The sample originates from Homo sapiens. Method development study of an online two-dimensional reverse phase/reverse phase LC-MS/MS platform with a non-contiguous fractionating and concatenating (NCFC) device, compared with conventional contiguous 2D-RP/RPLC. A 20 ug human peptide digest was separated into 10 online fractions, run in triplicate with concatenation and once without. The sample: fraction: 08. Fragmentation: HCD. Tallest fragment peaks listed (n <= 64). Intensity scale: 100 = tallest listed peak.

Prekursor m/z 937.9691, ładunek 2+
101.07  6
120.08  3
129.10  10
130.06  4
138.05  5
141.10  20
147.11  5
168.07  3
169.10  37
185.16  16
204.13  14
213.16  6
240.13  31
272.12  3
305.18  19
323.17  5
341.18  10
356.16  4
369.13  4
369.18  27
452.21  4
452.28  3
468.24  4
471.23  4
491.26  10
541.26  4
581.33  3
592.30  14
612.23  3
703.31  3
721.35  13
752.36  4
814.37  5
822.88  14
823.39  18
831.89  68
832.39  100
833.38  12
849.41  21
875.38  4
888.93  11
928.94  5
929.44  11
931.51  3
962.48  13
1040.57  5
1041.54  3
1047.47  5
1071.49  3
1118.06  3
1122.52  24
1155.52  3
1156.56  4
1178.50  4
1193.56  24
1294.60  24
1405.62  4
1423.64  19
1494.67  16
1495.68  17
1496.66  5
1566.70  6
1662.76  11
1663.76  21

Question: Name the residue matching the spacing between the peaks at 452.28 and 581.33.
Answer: Observed difference: 129.05. Matching residue: glutamate (E). Residue mass: 129.04.

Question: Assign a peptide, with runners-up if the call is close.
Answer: VLPAAETAC(cam)LQETWTGK, confident

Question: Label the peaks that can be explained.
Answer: y7-NH3 (832.39) | y15++ (831.89) | int PA (169.10) | int PAA (240.13) | int PAAE (369.18) | y9 (1122.52) | y11 (1294.60) | y10 (1193.56) | y7 (849.41) | y15 M+1 (1663.76) | int PA-CO (141.10) | y3 (305.18) | y12 (1423.64) | y15-NH3++ (823.39) | y13 M+1 (1495.68) | a2 (185.16) | y13 (1494.67) | y15-H2O++ (822.88) | y2 (204.13) | y5 (592.30) | y8 (962.48) | y6 (721.35) | y15 (1662.76) | precursor-NH3++ (929.44) | y4 (491.26) | y1-H2O (129.10) | Q immonium (101.07) | b2 (213.16) | y1 (147.11) | precursor-H2O++ (928.94) | int PAAETA (541.26) | y12-H2O (1405.62) | y12-H2O++ (703.31) | b6 (581.33) | b5 (452.28) | int AAE (272.12)

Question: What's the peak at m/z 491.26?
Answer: The identity of the m/z 491.26 peak is y4: the last 4 residues (WTGK), charge 1+.

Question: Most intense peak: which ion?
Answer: For m/z 832.39, the assignment is y7-NH3: the last 7 residues (QETWTGK), charge 1+ after loss of ammonia.